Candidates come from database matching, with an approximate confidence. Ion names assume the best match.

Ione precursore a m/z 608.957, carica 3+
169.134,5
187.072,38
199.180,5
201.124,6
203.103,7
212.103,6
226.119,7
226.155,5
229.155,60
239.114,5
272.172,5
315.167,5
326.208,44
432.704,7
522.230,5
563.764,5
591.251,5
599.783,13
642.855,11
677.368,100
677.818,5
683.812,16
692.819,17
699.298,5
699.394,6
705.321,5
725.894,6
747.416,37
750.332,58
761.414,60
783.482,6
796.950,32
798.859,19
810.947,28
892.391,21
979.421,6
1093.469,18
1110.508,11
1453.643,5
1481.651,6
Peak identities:
  229.155 y2
  750.332 b12^2+
  326.208 y3
  892.391 b7
  798.859 b13^2+
  1093.469 b9
  692.819 b11^2+
  683.812 b11-H2O^2+
  1481.651 b12-H2O
  979.421 b8
  522.230 b4
  591.251 b5-H2O
Potential peptides:
1) DSYRSPWSNKYDPPL (almost certain)
Chemical formula: C83H117N21O26 | Monoisotopic mass: 1823.8479 Da | Source protein: F-actin-capping protein subunit beta (Capzb, P47757) | Measured neutral mass: 1823.849 Da | Order taken from the database: D1-R4, S5-W7, K10-Y11, P14-L15

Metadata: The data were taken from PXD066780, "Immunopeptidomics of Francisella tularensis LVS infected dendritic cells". The spectra come from peptides that were not subjected to protease digestion. The instrument in this experiment was Q Exactive.